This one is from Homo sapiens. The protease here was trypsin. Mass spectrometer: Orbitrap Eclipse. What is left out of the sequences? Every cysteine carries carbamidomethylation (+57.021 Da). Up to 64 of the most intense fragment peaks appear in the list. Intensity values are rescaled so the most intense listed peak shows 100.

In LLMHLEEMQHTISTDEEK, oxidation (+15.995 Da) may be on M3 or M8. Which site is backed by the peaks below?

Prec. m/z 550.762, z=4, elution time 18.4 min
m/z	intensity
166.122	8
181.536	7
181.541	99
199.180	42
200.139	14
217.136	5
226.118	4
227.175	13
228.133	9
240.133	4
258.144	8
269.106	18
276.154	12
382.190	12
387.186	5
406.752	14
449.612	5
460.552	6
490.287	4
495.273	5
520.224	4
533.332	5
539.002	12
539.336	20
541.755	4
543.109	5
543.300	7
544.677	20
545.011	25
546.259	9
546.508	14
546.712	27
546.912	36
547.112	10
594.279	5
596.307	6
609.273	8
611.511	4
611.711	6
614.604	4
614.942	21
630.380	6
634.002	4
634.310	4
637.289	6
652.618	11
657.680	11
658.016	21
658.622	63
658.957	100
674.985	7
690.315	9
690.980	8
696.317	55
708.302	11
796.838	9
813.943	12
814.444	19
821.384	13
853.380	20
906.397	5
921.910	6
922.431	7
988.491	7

M8, not M3, is consistent with y15(3+) at 614.942, y13(2+) at 796.838 and y14(2+) at 853.380. Result: site M8, LLMHLEEM[+15.9949]QHTISTDEEK.

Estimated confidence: very high, 99%
Peak assignments:
- 658.957: y16(3+) M+1
- 658.622: y16(3+)
- 696.317: y17(3+)
- 199.180: a2
- 614.942: y15(3+)
- 853.380: y14(2+)
- 546.508: parent-NH3(4+)
- 227.175: b2
- 821.384: y7
- 276.154: y2
- 382.190: int. LMH
- 708.302: y6
- 546.259: parent-H2O(4+)
- 796.838: y13(2+)
- 258.144: y2-H2O
- 922.431: y8
- 921.910: y15(2+)
- 460.552: b11(3+)
- 495.273: b4
- 594.279: y10(2+)
- 387.186: y3-H2O
- 520.224: y4